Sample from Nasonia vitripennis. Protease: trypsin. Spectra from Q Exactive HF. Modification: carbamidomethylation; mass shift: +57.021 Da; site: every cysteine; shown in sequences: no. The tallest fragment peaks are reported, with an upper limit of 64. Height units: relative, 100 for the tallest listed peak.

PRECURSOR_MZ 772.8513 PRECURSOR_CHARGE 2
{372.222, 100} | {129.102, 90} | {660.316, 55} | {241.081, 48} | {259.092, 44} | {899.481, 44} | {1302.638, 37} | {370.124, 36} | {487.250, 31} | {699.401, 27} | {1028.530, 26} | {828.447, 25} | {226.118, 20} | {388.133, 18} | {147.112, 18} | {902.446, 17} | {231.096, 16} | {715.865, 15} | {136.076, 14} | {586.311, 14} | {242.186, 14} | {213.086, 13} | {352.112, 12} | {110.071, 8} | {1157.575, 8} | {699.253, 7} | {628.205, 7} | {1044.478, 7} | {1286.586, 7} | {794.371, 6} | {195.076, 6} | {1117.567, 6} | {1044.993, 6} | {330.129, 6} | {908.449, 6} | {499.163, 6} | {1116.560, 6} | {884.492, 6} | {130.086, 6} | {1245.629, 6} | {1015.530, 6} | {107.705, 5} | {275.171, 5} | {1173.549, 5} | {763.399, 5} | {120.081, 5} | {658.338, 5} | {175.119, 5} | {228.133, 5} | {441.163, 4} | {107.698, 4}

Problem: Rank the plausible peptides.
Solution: EEEEEAELVDPQK - 99%

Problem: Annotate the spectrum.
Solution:
372.222 y3
129.102 y1-H2O
241.081 b2-H2O
259.092 b2
899.481 y8
370.124 b3-H2O
487.250 y4
699.401 y6
1028.530 y9
828.447 y7
226.118 int. PQ
388.133 b3
147.112 y1
231.096 a2
586.311 y5
213.086 int. DP
1157.575 y10
699.253 b6-H2O
628.205 b5-H2O
330.129 int. EEA
499.163 b4-H2O
130.086 y1-NH3
275.171 y2

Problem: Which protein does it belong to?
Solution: Cytochrome b-c1 complex subunit 6 (100116915, A0A7M6UVF4), residues 18 to 30.